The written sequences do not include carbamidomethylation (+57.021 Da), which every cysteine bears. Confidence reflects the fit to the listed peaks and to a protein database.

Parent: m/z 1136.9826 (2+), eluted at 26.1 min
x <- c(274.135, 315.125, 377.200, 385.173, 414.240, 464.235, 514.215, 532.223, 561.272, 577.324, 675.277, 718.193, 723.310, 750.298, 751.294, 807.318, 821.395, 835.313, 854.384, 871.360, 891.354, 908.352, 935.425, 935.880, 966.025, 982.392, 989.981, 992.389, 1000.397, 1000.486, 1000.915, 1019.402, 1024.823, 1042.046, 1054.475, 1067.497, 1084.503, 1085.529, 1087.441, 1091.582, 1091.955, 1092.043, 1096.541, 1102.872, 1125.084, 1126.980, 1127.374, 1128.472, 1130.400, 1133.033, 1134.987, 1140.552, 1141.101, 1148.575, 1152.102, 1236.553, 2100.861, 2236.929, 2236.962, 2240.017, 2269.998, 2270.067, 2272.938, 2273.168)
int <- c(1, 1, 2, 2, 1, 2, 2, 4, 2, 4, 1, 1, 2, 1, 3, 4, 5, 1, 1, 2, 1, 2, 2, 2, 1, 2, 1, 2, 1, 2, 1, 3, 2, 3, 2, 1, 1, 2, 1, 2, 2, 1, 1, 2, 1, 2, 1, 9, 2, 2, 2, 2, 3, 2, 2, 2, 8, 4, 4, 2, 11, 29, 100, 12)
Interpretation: TATEEW(+31.99)GTEDWNEDLSETK 90%
Modified residues: dioxidation on W6; Elemental formula: C95H137N23O42; Theoretical neutral mass: 2271.9291 Da; Mass error: +9.5 ppm; Bonds covered: 13 of 18; Residues the ladder does not order: T1-A2, D10-W11, E13-D14, E17-K19
Fragment matches: 274.135 -> b3 | 377.200 -> y3 | 385.173 -> b4-H2O | 464.235 -> y4 | 514.215 -> b5-H2O | 532.223 -> b5 | 577.324 -> y5 | 750.298 -> b6 | 807.318 -> b7 | 821.395 -> y7 | 871.360 -> y14++ | 908.352 -> b8 | 935.425 -> y8 | 935.880 -> y15++ | 1000.397 -> y16++ | 1019.402 -> b9-H2O | 1128.472 -> parent-NH3++ | 1236.553 -> y10 | 2100.861 -> y17 | 2272.938 -> parent

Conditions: The sample is from Mus musculus. Conditions of this sample: material: bone marrow myeloma cells; treatment: immunoprecipitation with anti-YBX1 antibody; extract: YBX1 immunoprecipitate, in-gel trypsin digest. The protease here was trypsin. Fragmentation by CID; spectra measured on Q Exactive HF.